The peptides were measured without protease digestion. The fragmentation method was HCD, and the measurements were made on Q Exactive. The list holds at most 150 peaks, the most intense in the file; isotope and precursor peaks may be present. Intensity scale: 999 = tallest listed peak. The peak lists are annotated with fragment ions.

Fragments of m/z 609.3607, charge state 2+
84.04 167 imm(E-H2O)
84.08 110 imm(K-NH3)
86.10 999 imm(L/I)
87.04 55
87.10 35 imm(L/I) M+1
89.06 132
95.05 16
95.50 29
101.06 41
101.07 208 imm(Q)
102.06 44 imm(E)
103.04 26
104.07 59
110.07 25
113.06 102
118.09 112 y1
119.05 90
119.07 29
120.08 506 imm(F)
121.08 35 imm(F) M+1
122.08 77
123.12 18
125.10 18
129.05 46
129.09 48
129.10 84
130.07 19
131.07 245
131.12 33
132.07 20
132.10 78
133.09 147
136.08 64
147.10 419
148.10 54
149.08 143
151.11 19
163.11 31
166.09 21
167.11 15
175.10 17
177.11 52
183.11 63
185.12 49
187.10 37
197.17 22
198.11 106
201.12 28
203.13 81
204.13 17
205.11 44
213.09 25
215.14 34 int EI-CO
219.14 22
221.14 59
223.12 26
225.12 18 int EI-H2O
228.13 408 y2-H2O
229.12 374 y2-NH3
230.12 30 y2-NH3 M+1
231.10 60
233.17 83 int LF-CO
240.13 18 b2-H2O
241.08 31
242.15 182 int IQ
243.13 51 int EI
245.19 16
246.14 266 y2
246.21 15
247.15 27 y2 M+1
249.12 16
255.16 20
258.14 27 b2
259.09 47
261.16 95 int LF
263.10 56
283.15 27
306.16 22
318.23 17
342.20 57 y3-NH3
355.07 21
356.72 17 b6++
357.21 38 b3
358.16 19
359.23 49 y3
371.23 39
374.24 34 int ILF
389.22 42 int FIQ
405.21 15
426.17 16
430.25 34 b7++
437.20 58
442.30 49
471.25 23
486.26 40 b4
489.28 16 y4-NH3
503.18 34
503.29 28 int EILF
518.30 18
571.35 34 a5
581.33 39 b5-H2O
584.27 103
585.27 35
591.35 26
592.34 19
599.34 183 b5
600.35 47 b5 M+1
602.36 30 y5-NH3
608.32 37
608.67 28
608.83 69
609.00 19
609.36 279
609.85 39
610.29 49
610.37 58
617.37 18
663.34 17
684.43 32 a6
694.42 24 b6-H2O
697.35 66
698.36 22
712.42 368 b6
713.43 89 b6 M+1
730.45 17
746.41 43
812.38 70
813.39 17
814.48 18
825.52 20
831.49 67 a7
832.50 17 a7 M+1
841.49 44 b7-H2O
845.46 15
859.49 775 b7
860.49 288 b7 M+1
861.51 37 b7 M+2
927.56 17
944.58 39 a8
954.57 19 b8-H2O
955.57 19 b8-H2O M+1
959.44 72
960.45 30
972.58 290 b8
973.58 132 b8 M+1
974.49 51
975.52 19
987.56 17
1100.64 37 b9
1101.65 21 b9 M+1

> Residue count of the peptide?
Residues: 10.

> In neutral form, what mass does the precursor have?
1216.707 Da, obtained as 2 × (m/z − 1.00728).

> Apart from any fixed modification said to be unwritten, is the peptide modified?
No reportable modification.

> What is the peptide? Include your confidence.
KEVEILFIQV (prob. 99%)

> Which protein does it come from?
Ethanolamine kinase 1 (ETNK1, Q9HBU6), residues 390 to 399.

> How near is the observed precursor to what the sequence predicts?
That is an error of +0.1 ppm, since the calculated m/z is 609.3606.